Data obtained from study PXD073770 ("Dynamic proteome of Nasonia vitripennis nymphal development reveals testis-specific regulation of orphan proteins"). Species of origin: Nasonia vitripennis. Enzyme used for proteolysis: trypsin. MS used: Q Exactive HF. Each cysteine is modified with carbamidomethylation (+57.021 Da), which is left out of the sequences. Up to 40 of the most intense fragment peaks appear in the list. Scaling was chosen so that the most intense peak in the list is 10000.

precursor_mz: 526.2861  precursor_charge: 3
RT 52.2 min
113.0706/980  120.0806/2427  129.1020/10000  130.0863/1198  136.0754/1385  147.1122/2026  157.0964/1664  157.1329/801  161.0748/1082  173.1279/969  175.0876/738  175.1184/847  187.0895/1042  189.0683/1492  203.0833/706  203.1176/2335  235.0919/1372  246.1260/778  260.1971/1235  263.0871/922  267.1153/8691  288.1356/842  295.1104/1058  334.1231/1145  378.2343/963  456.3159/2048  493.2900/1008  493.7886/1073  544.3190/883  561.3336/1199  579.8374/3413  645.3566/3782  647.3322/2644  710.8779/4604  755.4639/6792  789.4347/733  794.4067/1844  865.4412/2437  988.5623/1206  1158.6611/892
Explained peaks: 129.10 a2, 130.09 y1-NH3, 147.11 y1, 157.10 b2, 260.20 y2, 288.14 b3, 334.12 internal MMA, 544.32 y9++, 579.84 y10++, 645.36 y11++, 710.88 y12++, 988.56 y8, 1158.66 y10
ID: GVMMAVDKVKEELK (0.99)
Elemental formula: C68H121N17O21S2
Matched intensity: 40%
Protein match: Heat shock protein 60 (100114031, A0A7M7G1E7)
Location: 140-153
Organism: Nasonia vitripennis
Measured neutral mass: 1575.836 Da